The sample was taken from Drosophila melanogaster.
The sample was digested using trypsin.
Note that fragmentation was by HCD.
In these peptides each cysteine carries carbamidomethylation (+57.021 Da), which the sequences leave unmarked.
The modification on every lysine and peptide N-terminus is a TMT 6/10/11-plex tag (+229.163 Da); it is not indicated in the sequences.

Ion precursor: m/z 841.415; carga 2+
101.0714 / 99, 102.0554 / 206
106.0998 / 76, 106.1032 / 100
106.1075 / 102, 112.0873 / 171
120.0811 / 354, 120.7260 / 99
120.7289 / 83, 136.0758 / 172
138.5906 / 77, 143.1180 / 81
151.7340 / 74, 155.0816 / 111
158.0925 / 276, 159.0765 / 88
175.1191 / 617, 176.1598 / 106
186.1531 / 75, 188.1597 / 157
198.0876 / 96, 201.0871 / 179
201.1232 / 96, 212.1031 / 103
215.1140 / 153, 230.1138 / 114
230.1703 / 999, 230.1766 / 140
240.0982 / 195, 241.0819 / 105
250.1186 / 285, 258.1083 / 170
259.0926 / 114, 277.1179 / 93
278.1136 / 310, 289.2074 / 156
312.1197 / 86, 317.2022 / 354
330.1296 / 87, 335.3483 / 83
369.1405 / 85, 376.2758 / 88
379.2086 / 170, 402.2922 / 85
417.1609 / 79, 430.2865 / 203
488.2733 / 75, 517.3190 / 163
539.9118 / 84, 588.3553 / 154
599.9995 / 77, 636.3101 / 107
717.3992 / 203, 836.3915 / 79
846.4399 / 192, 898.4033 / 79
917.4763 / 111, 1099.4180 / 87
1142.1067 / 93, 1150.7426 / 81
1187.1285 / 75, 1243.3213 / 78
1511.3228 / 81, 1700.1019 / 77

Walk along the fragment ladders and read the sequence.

The precursor has m/z 841.415 and charge 2+, which gives a neutral mass of 1680.815 Da.

Start at 19.018 (water plus a proton) and follow the y series from the C-terminus:
y1 175.1191: +156.1013 = R
y3 379.2086: +204.0895 = a gap, perhaps F + G
y5 636.3101: +257.1015 = a gap, perhaps A + W, or C(+57.02) + P, or E + Q
y7 836.3915: +200.0814 = a gap, perhaps A + E
From the last y ion up to MH+: 845.43 = a gap (residues unknown)

b ladder (N-terminus first), start = proton (1.007):
b1 317.2022: +316.1949 = S with the terminal +229.16
b2 430.2865: +113.0843 = L/I
b3 517.3190: +87.0325 = S
b4 588.3553: +71.0363 = A
b5 717.3992: +129.0439 = E
b6 846.4399: +129.0407 = E
b7 917.4763: +71.0364 = A

Joining the ladders at b 917.4763 and y 636.3101: 129.04 = E

From these steps alone: SLSAEEAE(257.1015 Da)(204.0895 Da)R. Any L could be I.

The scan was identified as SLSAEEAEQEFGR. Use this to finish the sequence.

Gap 257.1015 -> QE (257.101)
Gap 204.0895 -> FG (204.090)
The peptide's calculated mass is 1680.816 Da.

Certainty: 0.99
Matched peaks: Imm-Q 101.0714 | Imm-E 102.0554 | Imm-R-NH3 112.0873 | Imm-F 120.0811 | y1-NH3 158.0925 | y1 175.1191 | y2-NH3 215.1140 | intact tag 230.1703 | a1 289.2074 | internal-AEE-H2O 312.1197 | b1 317.2022 | internal-AEE 330.1296 | y3 379.2086 | a2 402.2922 | internal-SAEE 417.1609 | b2 430.2865 | b3 517.3190 | b4 588.3553 | y5 636.3101 | b5 717.3992 | y7 836.3915 | b6 846.4399 | b7 917.4763